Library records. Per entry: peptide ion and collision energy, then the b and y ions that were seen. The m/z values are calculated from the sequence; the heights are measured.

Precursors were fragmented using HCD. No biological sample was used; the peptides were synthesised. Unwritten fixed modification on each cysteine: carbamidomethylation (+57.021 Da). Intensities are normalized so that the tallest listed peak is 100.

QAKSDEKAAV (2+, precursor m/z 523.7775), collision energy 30
465.2380 100.0 "b9^2", 189.1234 93.0 "y2", 719.3570 69.8 "y7", 429.7194 67.4 "b8^2"
424.2296 60.4 "y8^2", 847.4520 60.4 "y8", 517.2980 44.2 "y5", 659.2995 37.2 "b6"
118.0863 34.9 "y1", 200.1030 32.6 "b2", 459.7482 25.6 "y9^2", 260.1605 23.3 "y3"
530.2569 20.9 "b5", 388.2554 18.6 "y4", 787.3945 16.3 "b7", 632.3250 14.0 "y6"
394.2009 11.6 "b7^2", 858.4316 11.6 "b8", 415.2299 9.3 "b4", 918.4891 7.0 "y9"
929.4687 7.0 "b9"

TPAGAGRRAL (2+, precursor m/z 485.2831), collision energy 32
434.7592 100.0 "y9^2", 199.1077 28.6 "b2", 384.2172 28.6 "b8^2", 771.4584 28.6 "y8"

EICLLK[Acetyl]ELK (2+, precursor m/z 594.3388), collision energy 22
559.3450 100.0 "y4", 473.2755 99.0 "y7^2", 672.4291 93.0 "y5", 945.5438 74.0 "y7"
785.5131 53.0 "y6", 147.1128 42.0 "y1", 389.2395 35.0 "y3", 243.1339 25.0 "b2"
260.1969 18.0 "y2", 403.1646 18.0 "b3", 1041.5649 12.0 "b8", 516.2487 11.0 "b4"
629.3327 10.0 "b5", 928.4808 7.0 "b7", 799.4382 6.0 "b6", 529.8176 5.0 "y8^2"
393.2602 2.0 "y6^2"

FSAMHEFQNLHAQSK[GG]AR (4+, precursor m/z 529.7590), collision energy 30
656.9868 100.0 "y16^3", 560.6169 43.0 "y13^3", 627.9761 35.0 "y15^3", 771.8922 25.0 "y12^2"
774.4217 25.0 "y6", 707.3709 18.0 "y11^2", 604.2971 16.0 "y14^3", 840.4217 15.0 "y13^2"
703.3846 12.0 "y5", 456.2439 10.0 "y7^2", 911.4806 10.0 "y7", 235.1077 8.0 "b2"
575.3260 7.0 "y4", 569.8074 5.0 "y9^2", 633.8367 4.0 "y10^2", 175.1190 3.0 "y1"
512.7859 3.0 "y8^2", 246.1561 2.0 "y2", 905.9419 2.0 "y14^2", 352.1471 1.0 "b6^2"
703.2868 1.0 "b6", 971.4548 1.0 "b16^2"

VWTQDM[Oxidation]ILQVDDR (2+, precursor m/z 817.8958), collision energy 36
290.1459 100.0 "y2", 175.1190 92.0 "y1", 745.3839 86.0 "y6", 632.2998 53.0 "y5"
858.4680 41.0 "y7", 286.1550 34.0 "b2", 504.2412 31.0 "y4", 405.1729 27.0 "y3"
1120.5303 14.0 "y9", 1005.5034 9.0 "y8", 1248.5889 6.0 "y10"

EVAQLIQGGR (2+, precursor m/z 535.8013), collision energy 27
530.3045 100.0 "y5", 643.3886 83.0 "y6", 417.2205 78.0 "y4", 842.4843 63.0 "y8"
289.1619 39.0 "y3", 229.1183 31.0 "b2", 771.4471 31.0 "y7", 421.7458 14.0 "y8^2"
428.2140 13.0 "b4", 541.2980 12.0 "b5", 386.2272 8.0 "y7^2", 300.1554 7.0 "b3"
232.1404 3.0 "y2", 654.3821 3.0 "b6", 175.1190 2.0 "y1", 471.2800 2.0 "y9^2"
265.6559 1.0 "y5^2", 322.1979 1.0 "y6^2", 782.4407 1.0 "b7"

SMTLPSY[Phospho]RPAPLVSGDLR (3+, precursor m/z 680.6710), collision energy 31
804.4007 100.0 "y14^2", 288.2030 25.0 "y2", 320.1275 17.0 "b3", 911.4666 13.0 "y16^2"
219.0798 11.0 "b2", 860.9427 8.0 "y15^2", 547.2834 4.0 "y5", 856.4887 3.0 "y8"
1024.5786 3.0 "y10", 175.1190 2.0 "y1", 646.3519 2.0 "y6", 712.3583 2.0 "y12^2"
428.7480 1.0 "y8^2", 433.2115 1.0 "b4"